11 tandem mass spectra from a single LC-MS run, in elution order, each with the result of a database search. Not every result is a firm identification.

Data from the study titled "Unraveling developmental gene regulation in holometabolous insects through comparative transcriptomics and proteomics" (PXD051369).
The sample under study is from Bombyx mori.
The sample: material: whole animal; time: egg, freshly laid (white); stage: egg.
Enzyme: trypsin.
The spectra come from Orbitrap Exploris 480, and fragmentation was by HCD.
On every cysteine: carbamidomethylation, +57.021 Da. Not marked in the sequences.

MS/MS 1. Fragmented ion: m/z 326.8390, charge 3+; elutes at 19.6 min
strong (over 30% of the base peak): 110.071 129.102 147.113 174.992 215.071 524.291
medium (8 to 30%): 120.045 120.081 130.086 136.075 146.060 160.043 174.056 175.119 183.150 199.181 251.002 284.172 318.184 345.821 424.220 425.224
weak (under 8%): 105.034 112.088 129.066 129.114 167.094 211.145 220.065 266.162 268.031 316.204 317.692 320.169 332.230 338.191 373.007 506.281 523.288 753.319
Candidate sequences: unknown
Neutral mass: 977.495 Da

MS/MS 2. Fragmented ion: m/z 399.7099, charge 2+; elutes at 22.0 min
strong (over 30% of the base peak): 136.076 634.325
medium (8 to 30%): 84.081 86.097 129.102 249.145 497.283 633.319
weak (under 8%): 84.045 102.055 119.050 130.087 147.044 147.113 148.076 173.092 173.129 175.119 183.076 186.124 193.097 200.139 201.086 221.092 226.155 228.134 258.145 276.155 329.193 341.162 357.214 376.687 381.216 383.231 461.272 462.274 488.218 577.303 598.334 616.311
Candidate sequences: {"EATPAGPR": 0.65}
Neutral mass: 797.405 Da
Ion assignments: 497.283 (y5) | 249.145 (y5²⁺) | 329.193 (y3) | 173.092 (a2) | 175.119 (y1) | 201.086 (b2) | 84.045 (immonium E-H2O) | 183.076 (b2-H2O) | 598.334 (y6) | 102.055 (a1)

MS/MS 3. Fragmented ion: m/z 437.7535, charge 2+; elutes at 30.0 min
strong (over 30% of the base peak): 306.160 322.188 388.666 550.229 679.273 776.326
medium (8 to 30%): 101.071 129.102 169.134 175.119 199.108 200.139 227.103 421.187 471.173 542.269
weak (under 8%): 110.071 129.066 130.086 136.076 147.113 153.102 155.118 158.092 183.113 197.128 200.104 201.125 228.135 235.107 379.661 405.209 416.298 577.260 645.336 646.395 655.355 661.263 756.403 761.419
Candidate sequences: {"ISEEKLR": 0.50, "LDTELRK": 0.10}
Neutral mass: 873.492 Da
Ion assignments under the best match: 175.119 (y1) | 761.419 (y6) | 183.113 (b2-H2O) | 158.092 (y1-NH3) | 201.125 (b2) | 416.298 (y3)
Likely also present: NLAGAQTIHGGGSK (3+), giving 147.113 (y1) | 228.135 (b2) | 405.209 (y5) | 542.269 (y6) | 655.355 (y7) | 756.403 (y8)

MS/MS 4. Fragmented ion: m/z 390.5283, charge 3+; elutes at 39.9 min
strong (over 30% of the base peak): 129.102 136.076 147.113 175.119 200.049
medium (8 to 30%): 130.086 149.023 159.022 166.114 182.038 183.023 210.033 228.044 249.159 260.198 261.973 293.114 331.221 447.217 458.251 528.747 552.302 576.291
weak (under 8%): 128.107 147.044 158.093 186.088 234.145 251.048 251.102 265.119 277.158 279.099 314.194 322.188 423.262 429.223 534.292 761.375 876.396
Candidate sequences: {"IYDGQFDRR": 0.80}
Neutral mass: 1168.563 Da
Ion assignments: 136.076 (immonium Y) | 175.119 (y1) | 528.747 (y8²⁺) | 166.114 (y2²⁺) | 447.217 (y7²⁺) | 249.159 (a2) | 331.221 (y2) | 576.291 (y4-NH3) | 251.102 (internal YD-CO) | 761.375 (y6-NH3) | 279.099 (internal YD) | 158.093 (y1-NH3) | 876.396 (y7-NH3) | 314.194 (y2-NH3) | 186.088 (internal GQ) | 429.223 (y3-NH3) | 277.158 (b2)

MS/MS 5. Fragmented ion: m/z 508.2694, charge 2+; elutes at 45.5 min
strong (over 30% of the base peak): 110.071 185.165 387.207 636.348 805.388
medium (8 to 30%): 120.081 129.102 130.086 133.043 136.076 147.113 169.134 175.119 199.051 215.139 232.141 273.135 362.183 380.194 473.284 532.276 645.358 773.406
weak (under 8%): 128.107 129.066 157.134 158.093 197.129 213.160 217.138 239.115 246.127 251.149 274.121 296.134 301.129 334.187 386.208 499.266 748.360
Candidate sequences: {"ELHYNLAR": 0.80}
Neutral mass: 1014.524 Da
Ion assignments: 110.071 (immonium H) | 636.348 (y5) | 387.207 (y6²⁺) | 473.284 (y4) | 175.119 (y1) | 773.406 (y6) | 215.139 (a2) | 136.076 (immonium Y) | 362.183 (b3-H2O) | 380.194 (b3) | 273.135 (internal HY-CO) | 499.266 (parent-H2O²⁺) | 158.093 (y1-NH3) | 251.149 (internal LH) | 301.129 (internal HY)

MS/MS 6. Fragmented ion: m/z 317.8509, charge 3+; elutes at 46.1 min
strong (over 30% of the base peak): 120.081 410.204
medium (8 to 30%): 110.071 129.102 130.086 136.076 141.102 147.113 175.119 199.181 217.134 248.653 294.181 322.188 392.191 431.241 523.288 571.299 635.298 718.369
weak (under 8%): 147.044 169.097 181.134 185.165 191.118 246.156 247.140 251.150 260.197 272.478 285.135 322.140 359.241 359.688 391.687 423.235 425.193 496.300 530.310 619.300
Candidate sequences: {"ENVIHLAR": 0.75}
Neutral mass: 950.531 Da
Ion assignments: 110.071 (immonium H) | 175.119 (y1) | 248.653 (y4²⁺) | 359.241 (y3) | 246.156 (y2) | 496.300 (y4)

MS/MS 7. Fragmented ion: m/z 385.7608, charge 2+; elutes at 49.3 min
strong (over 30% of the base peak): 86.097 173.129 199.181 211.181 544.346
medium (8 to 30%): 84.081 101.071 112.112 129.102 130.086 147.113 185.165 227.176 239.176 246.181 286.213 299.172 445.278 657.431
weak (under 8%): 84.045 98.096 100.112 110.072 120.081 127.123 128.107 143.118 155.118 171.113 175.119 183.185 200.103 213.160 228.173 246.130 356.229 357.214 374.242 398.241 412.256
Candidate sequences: {"IIVAQVK": 0.95}
Neutral mass: 769.507 Da
Ion assignments: 86.097 (immonium L/I) | 199.181 (a2) | 544.346 (y5) | 299.172 (internal VAQ) | 147.113 (y1) | 445.278 (y4) | 129.102 (y1-H2O) | 101.071 (immonium Q) | 657.431 (y6) | 185.165 (internal IV-CO) | 246.181 (y2) | 130.086 (y1-NH3) | 84.081 (immonium K-NH3) | 227.176 (b2) | 357.214 (y3-NH3) | 200.103 (internal AQ) | 213.160 (internal IV) | 356.229 (y3-H2O) | 398.241 (internal VAQV) | 374.242 (y3) | 171.113 (internal VA) | 412.256 (internal IVAQ) | 84.045 (immonium Q-NH3) | 143.118 (internal VA-CO) | 228.173 (y2-H2O)

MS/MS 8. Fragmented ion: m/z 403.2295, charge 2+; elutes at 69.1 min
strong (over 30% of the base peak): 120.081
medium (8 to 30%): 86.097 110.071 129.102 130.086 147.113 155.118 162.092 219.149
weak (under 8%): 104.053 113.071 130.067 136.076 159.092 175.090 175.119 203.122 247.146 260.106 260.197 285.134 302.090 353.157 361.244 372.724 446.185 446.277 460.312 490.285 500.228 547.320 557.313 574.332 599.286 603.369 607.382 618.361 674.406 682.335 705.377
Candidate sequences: {"MAELTLK": 0.90, "SNIETLK with an M+1 precursor": 0.05}
Source protein: Protein kinase domain-containing protein (A0A8R2C857)
Neutral mass: 804.444 Da
Ion assignments under the best match: 86.097 (immonium L/I) | 147.113 (y1) | 129.102 (y1-H2O) | 130.086 (y1-NH3) | 104.053 (immonium M) | 260.197 (y2) | 603.369 (y5) | 175.090 (a2) | 361.244 (y3) | 674.406 (y6)

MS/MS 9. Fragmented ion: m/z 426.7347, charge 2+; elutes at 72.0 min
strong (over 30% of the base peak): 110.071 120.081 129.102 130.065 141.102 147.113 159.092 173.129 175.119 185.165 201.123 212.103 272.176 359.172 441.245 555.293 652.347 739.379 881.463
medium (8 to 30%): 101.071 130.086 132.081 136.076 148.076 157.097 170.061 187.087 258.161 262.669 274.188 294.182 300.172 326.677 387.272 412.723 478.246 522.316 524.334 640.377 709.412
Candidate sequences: {"ISPNFFK": 0.95}
Source protein: Uncharacterized protein (A0A8R2AH50)
Neutral mass: 851.455 Da
Ion assignments: 173.129 (a2) | 652.347 (y5) | 120.081 (immonium F) | 359.172 (internal PNF) | 129.102 (y1-H2O) | 147.113 (y1) | 201.123 (b2) | 739.379 (y6) | 555.293 (y4) | 326.677 (y5²⁺) | 294.182 (y2) | 130.086 (y1-NH3)

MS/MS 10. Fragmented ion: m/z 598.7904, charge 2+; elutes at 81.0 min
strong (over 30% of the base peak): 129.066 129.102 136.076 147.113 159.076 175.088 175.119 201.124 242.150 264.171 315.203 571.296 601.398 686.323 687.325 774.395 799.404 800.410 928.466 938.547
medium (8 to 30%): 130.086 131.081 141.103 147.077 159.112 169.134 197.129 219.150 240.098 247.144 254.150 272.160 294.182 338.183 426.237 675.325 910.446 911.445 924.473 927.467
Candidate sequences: none found
Neutral mass: 1195.566 Da

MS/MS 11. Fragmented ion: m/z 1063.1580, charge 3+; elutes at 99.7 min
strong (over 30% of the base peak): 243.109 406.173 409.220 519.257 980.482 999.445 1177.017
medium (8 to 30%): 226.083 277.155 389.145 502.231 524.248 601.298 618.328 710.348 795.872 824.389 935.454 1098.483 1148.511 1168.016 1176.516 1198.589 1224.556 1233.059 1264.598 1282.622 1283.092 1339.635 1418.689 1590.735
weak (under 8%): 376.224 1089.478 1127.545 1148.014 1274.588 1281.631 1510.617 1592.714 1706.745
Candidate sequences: none found
Neutral mass: 3186.452 Da